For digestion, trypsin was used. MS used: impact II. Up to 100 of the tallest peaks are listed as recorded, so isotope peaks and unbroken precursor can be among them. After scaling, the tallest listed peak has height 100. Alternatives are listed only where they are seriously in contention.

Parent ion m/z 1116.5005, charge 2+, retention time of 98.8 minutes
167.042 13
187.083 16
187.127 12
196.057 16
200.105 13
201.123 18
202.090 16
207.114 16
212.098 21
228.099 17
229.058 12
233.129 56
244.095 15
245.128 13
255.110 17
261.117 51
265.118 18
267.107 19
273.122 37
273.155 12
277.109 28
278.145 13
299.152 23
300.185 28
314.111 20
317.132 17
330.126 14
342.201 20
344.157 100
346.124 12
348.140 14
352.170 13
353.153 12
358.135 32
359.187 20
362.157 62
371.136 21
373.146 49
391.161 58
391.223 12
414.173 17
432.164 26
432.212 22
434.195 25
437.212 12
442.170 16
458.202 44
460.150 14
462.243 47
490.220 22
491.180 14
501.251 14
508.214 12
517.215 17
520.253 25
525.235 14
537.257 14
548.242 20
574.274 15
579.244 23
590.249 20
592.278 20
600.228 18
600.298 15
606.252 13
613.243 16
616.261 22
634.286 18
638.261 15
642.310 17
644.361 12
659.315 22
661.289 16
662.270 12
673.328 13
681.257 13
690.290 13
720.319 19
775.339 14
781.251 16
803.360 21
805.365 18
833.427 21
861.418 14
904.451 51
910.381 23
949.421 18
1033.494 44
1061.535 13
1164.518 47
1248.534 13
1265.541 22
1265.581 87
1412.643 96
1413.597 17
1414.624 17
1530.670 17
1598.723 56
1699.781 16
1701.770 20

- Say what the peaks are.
  245.13 (a3); 255.11 (b3-18); 273.12 (b3); 462.24 (y3); 616.26 (b6-18); 634.29 (b6); 720.32 (y5); 833.43 (y6); 904.45 (y7); 949.42 (b8-18); 1033.49 (y8); 1164.52 (y9); 1248.53 (y10-17); 1265.58 (y10); 1412.64 (y11); 1598.72 (y12); 1699.78 (y13)

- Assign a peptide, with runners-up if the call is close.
  ASNPYTWFTMEALEETWR - 0.99

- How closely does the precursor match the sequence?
  By calculation the m/z is 1116.5070, which means an error of -5.8 ppm.

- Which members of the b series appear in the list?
  b3 and b6.

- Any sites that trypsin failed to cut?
  Missed cleavages: none.